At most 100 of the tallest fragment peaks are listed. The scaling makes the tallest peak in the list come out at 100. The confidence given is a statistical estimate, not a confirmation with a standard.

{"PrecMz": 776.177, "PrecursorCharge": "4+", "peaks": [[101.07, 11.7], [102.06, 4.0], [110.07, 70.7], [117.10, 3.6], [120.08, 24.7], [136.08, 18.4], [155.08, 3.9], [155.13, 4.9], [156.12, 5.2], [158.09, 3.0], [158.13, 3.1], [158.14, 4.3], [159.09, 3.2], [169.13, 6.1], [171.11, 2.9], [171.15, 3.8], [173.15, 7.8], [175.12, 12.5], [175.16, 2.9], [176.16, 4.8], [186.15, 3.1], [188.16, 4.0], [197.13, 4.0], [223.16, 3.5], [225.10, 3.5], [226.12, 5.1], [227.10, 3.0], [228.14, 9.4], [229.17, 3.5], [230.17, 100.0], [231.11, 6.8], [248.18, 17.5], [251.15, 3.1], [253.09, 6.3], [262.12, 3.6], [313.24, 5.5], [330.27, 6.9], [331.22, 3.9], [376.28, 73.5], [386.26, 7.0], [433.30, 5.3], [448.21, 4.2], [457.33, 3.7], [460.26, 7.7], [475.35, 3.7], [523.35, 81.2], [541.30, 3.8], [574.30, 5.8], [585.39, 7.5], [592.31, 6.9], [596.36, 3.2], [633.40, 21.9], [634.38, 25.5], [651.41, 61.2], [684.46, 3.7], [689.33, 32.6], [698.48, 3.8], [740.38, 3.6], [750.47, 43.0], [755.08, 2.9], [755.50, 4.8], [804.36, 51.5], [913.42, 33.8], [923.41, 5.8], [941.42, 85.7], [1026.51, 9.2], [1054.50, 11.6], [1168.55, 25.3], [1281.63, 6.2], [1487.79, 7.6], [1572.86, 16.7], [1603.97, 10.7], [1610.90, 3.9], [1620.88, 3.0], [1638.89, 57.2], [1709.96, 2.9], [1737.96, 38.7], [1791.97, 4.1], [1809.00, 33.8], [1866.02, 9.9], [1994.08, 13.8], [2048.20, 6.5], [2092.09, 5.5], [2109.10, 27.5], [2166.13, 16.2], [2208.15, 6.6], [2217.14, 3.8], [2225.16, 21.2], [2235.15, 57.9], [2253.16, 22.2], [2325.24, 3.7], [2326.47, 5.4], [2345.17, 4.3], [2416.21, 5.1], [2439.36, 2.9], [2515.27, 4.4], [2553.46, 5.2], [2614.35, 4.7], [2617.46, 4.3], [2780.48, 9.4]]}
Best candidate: (+229.16)-TENN(+0.98)DHINLK(+229.16)VAGQDGSVVQFK(+229.16) - strong
Explained intensity: 80%
Cleavages seen: 21 of 21
Protein: Small ubiquitin-related modifier 2 (SUMO2, P61956)
Protein positions: 12-33
Taxon: Homo sapiens
Precursor neutral mass: 3100.679 Da
Labelled peaks:
- Imm-Q, 101.07
- Imm-E, 102.06
- Imm-H, 110.07
- Imm-F, 120.08
- VA internal, 171.11
- HI-CO internal, 223.16
- DH-CO internal, 225.10
- IN internal, 228.14
- tag ion, 230.17
- HI internal, 251.15
- DH internal, 253.09
- b1, 331.22
- y1, 376.28
- K(+229.16)V internal, 457.33
- b2, 460.26
- y2, 523.35
- b3, 574.30
- NLK(+229.16) internal, 585.39
- y3-H2O, 633.40
- y3-NH3, 634.38
- y3, 651.41
- NLK(+229.16)V internal, 684.46
- b4, 689.33
- INLK(+229.16) internal, 698.48
- y4, 750.47
- b5, 804.36
- a6, 913.42
- b6-H2O, 923.41
- b6, 941.42
- a7, 1026.51
- b7, 1054.50
- b8, 1168.55
- b9, 1281.63
- a10, 1610.90
- b10-H2O, 1620.88
- b10, 1638.89
- a11, 1709.96
- b11, 1737.96
- b12-NH3, 1791.97
- b12, 1809.00
- b13, 1866.02
- b14, 1994.08
- y15, 2048.20
- b15-NH3, 2092.09
- b15, 2109.10
- b16, 2166.13
- a17, 2225.16
- b17-H2O, 2235.15
- b17, 2253.16

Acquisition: The sample derives from Homo sapiens. Experimental condition: strain: iPSC line with NKX2-1 GFP and SFTPC tdTomato reporters; material: iPSC-derived alveolar epithelial type 2 cells; genotype: doxycycline-inducible KRAS G12D in AAVS1; extract: whole proteome; tmt mix: doxycycline vs vehicle. Digestion protease: trypsin. The mass spectrometer used for acquisition was Q Exactive HF-X. Charge deconvolution was applied to those fragments whose charge was readable.